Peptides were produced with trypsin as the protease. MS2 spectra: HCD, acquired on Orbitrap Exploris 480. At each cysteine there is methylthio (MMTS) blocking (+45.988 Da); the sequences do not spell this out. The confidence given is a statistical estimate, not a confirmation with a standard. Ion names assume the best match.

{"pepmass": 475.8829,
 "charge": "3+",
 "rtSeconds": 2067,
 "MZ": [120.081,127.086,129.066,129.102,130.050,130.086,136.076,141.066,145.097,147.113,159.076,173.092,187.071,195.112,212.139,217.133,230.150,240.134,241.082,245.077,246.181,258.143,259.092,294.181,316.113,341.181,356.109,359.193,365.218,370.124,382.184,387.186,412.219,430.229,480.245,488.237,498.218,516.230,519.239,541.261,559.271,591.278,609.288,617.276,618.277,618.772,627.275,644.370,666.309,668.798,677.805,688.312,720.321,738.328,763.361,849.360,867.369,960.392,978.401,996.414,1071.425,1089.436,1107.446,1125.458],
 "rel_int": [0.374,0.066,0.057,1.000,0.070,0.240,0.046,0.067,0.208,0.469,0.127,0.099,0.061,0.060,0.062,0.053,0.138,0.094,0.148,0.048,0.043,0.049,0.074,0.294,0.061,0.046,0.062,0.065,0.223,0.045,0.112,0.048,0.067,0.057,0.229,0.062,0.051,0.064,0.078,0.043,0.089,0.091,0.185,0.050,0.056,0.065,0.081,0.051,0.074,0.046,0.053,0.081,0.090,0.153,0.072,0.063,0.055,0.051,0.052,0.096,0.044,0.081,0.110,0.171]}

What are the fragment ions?
147.113 -> y1; 294.181 -> y2; 365.218 -> y3; 480.245 -> y4; 609.288 -> y5; 738.328 -> y6; 867.369 -> y7; 996.414 -> y8; 1125.458 -> y9; 627.275 -> y10²⁺; 677.805 -> y11²⁺; 173.092 -> b2; 430.229 -> b4; 559.271 -> b5; 688.312 -> b6; 129.102 -> y1-H2O; 130.086 -> y1-NH3; 591.278 -> y5-H2O; 720.321 -> y6-H2O; 849.360 -> y7-H2O; 978.401 -> y8-H2O; 1107.446 -> y9-H2O; 618.277 -> y10-H2O²⁺; 618.772 -> y10-NH3²⁺; 668.798 -> y11-H2O²⁺; 412.219 -> b4-H2O; 541.261 -> b5-H2O; 145.097 -> a2; 159.076 -> internal DA-CO; 187.071 -> internal DA; 212.139 -> internal TK-H2O; 230.150 -> internal TK; 240.134 -> internal KE-H2O; 241.082 -> internal EE-H2O; 245.077 -> internal ED; 258.143 -> internal KE; 259.092 -> internal EE; 316.113 -> internal EDA; 341.181 -> internal TKE-H2O; 359.193 -> internal TKE; 387.186 -> internal KEE; 488.237 -> internal TKEE; 516.230 -> internal KEEE; 120.081 -> F immonium

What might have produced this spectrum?
ATKEEEEEDAFK
Confidence in the match: 99%
Not ruled out: none

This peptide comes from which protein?
Remorin C-terminal domain-containing protein (AXG93_4332s1040, A0A176W2E2), residues 702 to 713.

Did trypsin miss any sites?
1; cleavage was missed after K3.

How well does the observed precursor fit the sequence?
Calculation gives m/z 475.8842, hence an error of -2.7 ppm.

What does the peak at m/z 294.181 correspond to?
For m/z 294.181, the assignment is y2: the last 2 residues (FK), charge 1+.